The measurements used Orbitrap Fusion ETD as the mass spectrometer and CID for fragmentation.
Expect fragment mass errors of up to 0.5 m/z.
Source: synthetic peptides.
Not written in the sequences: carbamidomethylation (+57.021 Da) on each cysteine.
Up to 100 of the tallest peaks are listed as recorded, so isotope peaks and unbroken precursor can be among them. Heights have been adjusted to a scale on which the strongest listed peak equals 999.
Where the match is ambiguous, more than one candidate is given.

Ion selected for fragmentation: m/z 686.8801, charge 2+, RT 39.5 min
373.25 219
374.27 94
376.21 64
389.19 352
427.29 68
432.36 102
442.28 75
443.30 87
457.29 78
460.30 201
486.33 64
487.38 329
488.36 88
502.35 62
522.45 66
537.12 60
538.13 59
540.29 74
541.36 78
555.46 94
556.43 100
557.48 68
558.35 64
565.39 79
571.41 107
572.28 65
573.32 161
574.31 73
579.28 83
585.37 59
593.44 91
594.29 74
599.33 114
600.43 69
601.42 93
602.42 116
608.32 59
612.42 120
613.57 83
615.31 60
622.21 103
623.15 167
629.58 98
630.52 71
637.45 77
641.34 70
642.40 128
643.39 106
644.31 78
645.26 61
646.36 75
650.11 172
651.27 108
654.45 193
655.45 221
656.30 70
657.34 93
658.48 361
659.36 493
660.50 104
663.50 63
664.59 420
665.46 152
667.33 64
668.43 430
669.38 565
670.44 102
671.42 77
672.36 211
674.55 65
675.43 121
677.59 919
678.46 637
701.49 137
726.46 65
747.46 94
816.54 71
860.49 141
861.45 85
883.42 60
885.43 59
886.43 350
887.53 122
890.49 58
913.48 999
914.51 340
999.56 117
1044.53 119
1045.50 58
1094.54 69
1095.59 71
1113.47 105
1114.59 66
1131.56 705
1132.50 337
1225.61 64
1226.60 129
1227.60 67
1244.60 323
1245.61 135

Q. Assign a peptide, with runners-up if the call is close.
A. KISMPDVDLNLK
Reliability: very strong
Alternative assignments: nothing close

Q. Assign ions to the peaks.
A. 913.48 = y8; 677.59 = prec-H2O^2; 1131.56 = y10; 886.43 = b8; 914.51 = y8+i; 1132.50 = y10+i; 487.38 = y4; 1244.60 = y11; 672.36 = b6; 460.30 = b4; 701.49 = y6; 1245.61 = y11+i; 1226.60 = b11; 887.53 = b8+i; 1044.53 = y9; 999.56 = b9; 602.42 = y5; 1113.47 = b10; 432.36 = a4; 374.27 = y3; 488.36 = y4+i; 443.30 = b4-NH3; 457.29 = y8^2; 442.28 = b4-H2O; 540.29 = b5-NH3; 1095.59 = b10-H2O; 816.54 = y7; 585.37 = y5-NH3; 1045.50 = y9+i

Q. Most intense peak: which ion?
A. m/z 913.48 is labelled y8, which refers to the last 8 residues (PDVDLNLK), charge 1+.

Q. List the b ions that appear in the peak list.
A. b4, b6, b8, b9, b10 and b11.

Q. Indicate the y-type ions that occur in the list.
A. y3, y4, y5, y6, y7, y8, y9, y10 and y11.

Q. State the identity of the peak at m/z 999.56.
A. The ion observed at m/z 999.56 is b9. It represents the first 9 residues (KISMPDVDL), charge 1+.